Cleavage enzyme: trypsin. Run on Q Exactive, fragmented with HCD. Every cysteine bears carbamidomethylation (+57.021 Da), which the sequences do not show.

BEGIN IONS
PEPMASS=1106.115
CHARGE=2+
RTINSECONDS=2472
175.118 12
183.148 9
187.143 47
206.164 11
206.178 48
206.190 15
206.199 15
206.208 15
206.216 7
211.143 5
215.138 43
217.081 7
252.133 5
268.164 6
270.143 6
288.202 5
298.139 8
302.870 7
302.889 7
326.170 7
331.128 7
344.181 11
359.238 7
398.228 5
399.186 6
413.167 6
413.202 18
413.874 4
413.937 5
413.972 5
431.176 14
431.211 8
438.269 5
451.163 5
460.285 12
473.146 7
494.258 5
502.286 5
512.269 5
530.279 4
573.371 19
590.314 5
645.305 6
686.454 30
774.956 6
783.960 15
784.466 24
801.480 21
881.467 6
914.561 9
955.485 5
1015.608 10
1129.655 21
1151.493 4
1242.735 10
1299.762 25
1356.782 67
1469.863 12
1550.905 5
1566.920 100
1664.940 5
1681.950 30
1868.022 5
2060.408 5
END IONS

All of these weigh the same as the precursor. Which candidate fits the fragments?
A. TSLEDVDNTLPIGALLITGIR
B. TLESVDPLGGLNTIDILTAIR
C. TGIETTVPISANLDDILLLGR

Best fit: B
How many b and y ions does each candidate match? 6 for A, 22 for B and 1 for C.

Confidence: 99%
Fragment ions:
y1	175.12
y2	288.20
y3	359.24
y4	460.29
y5	573.37
y6	686.45
y7	801.48
y8	914.56
y9	1015.61
y10	1129.66
y11	1242.74
y12	1299.76
y13	1356.78
y14	1469.86
y15	1566.92
y15^2+	783.96
y16	1681.95
b2	215.14
b3	344.18
b4	431.21
b5	530.28
b6	645.31
y15-H2O^2+	774.96
b3-H2O	326.17
b4-H2O	413.20
b5-H2O	512.27
a2	187.14
a5	502.29
PL-CO internal	183.15
PL internal	211.14
ES internal	217.08
PLG internal	268.16
SVDP internal	399.19
ESVD internal	431.18
PLGGL internal	438.27
y15^2+ 13C	784.47